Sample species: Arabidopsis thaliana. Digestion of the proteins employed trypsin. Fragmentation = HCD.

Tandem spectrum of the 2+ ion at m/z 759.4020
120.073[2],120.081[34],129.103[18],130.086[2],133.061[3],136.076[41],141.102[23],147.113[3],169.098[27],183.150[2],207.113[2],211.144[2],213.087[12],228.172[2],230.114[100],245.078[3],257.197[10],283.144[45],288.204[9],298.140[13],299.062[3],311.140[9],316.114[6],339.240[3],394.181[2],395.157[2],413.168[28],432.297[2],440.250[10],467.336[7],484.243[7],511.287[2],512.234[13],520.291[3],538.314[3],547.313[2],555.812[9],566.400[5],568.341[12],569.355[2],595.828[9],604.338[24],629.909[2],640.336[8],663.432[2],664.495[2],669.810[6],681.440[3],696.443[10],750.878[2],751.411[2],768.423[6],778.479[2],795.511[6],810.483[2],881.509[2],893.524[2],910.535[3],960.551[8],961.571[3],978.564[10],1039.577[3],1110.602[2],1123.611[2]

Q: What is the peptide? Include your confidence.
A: FYPAEDVKKPLPN
Probability: 99%

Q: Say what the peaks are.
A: y_2 (230.114), a_2 (283.144), Imm-Y (136.076), Imm-F (120.081), int PAED (413.168), int PA (169.098), y_11++ (604.338), int PA-CO (141.102), int PAE (298.140), int PAEDV (512.234), y_5 (568.341), y_2-NH3 (213.087), y_4 (440.250), y_6 (696.443), int KK (257.197), b_2 (311.140), y_11-NH3++ (595.828), y_10++ (555.812), int KKPL (467.336), y_7 (795.511), int AED (316.114), y_9++ (520.291), y_8 (910.535), y_1 (133.061), int KPL (339.240), int ED (245.078), y_9 (1039.577), y_9-H2O++ (511.287), int PL (211.144), int VK (228.172), y_7-NH3 (778.479), int PL-CO (183.150)

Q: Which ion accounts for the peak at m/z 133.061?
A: Ion: y_1. m/z: 133.061. Corresponds to the last residue (N), charge 1+.

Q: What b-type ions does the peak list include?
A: b2.

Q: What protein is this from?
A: Large ribosomal subunit protein eL6y (RPL6B, Q9C9C6), residues 64 to 76; number of other genes with the same peptide: 5.